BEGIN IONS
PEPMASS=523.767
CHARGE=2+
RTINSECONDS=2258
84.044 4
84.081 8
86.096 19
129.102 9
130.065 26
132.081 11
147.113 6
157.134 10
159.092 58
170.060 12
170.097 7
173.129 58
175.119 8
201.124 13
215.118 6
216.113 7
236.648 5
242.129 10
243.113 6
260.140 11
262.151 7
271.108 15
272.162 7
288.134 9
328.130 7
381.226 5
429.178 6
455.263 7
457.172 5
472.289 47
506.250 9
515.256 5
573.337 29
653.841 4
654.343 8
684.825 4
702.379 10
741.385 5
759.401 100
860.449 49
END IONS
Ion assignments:
m/z 175.119: y1 +R
m/z 262.151: y2 +S
m/z 472.289: y4 +PL
m/z 236.648: y4 2+
m/z 573.337: y5 +T
m/z 702.379: y6 +E
m/z 759.401: y7 +G
m/z 860.449: y8 +T
m/z 288.134: b2 +WT
m/z 455.263: y4-NH3
m/z 741.385: y7-H2O
m/z 260.140: a2
m/z 515.256: p-NH3 2+
m/z 173.129: int. LS-CO
m/z 201.124: int. LS
m/z 84.044: imm(E-H2O)
m/z 86.096: imm(L/I)
m/z 159.092: imm(W)
First choice: WTGETPLSR
P(correct): 0.99
Modified residues: none | Elemental formula: C46H71N13O15 | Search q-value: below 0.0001 | From protein: Methyltransferase domain-containing protein (KIW84_073689, A0A9D4VQQ2) | Protein positions: 61-69 | Measured neutral mass: 1045.519 Da | Residues the ladder does not order: P6-L7

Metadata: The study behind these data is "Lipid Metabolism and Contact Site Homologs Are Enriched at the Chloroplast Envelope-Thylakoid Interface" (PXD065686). The analysed material came from Lathyrus oleraceus. The sample: material: chloroplast membrane fraction; extract: sucrose gradient membrane fraction, in-gel tryptic digest. Protease: trypsin. The spectra were recorded on Orbitrap Eclipse.